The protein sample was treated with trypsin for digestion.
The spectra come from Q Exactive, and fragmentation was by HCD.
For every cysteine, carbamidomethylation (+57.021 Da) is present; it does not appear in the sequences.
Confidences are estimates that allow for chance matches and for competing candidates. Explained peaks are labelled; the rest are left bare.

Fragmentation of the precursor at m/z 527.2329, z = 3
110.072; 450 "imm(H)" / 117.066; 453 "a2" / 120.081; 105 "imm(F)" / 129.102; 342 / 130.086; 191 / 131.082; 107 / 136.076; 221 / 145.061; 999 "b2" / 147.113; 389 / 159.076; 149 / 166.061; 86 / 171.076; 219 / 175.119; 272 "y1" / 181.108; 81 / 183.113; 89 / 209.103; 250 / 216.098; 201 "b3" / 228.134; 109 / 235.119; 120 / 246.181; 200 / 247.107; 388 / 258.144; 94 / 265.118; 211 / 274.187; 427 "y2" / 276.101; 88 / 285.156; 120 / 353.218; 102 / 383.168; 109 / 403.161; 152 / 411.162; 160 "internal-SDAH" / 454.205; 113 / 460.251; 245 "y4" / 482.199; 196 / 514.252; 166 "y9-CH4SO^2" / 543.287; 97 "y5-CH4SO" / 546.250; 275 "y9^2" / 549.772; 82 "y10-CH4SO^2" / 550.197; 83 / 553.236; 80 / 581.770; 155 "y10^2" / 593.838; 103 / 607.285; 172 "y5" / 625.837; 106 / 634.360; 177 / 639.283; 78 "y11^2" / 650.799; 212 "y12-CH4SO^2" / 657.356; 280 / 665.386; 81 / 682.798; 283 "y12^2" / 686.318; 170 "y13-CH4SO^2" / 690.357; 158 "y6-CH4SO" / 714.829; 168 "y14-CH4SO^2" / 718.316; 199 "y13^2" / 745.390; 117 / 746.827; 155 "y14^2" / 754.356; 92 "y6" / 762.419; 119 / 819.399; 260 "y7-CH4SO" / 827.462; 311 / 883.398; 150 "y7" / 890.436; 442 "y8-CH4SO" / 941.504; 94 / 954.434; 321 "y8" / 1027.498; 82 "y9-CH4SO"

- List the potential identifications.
  SGASDAHAEFM[Oxidation]GEVR (99%)